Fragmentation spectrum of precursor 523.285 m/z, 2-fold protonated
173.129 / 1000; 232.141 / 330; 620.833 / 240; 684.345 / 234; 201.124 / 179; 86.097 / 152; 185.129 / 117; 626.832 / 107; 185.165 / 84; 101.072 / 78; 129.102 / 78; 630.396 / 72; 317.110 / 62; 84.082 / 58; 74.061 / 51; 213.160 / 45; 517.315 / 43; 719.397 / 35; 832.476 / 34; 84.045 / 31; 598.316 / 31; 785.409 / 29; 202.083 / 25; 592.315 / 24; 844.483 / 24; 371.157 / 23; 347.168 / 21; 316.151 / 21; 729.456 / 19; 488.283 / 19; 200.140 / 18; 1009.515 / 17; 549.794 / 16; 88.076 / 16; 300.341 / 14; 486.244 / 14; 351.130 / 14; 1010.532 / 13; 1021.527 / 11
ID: SNDVITLGAR [good]
Elemental formula: C43H76N14O16
Monoisotopic mass: 1044.5564 Da
Matched intensity: 13%
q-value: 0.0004
Protein: Uncharacterized protein PF3D7_1120000 (PF11_0207, Q8IIG7)
Location: 95-104
Protein's organism: Plasmodium falciparum
Precursor neutral mass: 1044.555 Da
Order not fixed by the main ion series: S1-N2, T6-R10
Assigned peaks: 86.097 = imm. L/I, 630.396 = y6, 317.110 = b3, 74.061 = imm. T, 517.315 = y5, 202.083 = b2, 844.483 = y8, 729.456 = y7

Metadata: Sampled organism(s): Plasmodium falciparum 3D7. Sample conditions: strain: 3D7. Proteins were proteolysed with trypsin. How were the spectra acquired? On Q Exactive HF-X, using HCD.